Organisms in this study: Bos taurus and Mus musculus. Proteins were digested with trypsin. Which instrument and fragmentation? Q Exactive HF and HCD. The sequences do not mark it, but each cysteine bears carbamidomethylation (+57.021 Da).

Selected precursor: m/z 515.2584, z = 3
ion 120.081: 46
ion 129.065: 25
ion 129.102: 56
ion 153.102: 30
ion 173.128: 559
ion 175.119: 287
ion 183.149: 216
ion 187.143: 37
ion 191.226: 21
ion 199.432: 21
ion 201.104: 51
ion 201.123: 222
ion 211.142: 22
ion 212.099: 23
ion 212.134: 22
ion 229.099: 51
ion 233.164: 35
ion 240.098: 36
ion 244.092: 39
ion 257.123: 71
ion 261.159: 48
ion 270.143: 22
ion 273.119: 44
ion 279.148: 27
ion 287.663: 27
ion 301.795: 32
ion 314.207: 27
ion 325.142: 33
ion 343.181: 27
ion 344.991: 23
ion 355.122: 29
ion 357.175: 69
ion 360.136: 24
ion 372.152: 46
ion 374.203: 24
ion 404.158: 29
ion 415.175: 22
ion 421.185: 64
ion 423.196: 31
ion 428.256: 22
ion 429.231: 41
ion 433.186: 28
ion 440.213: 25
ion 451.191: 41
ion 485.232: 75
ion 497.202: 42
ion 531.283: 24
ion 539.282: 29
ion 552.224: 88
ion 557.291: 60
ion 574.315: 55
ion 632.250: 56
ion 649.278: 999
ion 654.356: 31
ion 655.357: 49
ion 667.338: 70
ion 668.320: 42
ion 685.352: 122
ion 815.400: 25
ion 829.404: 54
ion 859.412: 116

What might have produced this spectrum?
1) TVLDQQPIPMMDR (99%)

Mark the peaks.
- 173.128: a2
- 175.119: y1
- 183.149: internal-PI-CO
- 201.104: internal-PM-CO
- 201.123: b2
- 211.142: internal-PI
- 229.099: internal-PM
- 244.092: internal-DQ
- 257.123: internal-QQ
- 273.119: y2-NH3
- 314.207: b3
- 325.142: y5²⁺
- 357.175: internal-LDQ
- 372.152: internal-DQQ
- 404.158: y3-NH3
- 421.185: y3
- 429.231: b4
- 485.232: y8-H2O²⁺
- 539.282: b5-H2O
- 552.224: y4
- 557.291: b5
- 632.250: y5-NH3
- 649.278: y5
- 667.338: b6-H2O
- 668.320: b6-NH3
- 685.352: b6
- 859.412: y7

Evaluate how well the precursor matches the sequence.
A theoretical m/z of 515.2584 puts the error at 0.0 ppm.

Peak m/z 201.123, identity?
m/z 201.123 = b2; the first 2 residues (TV), charge 1+.

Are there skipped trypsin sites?
None.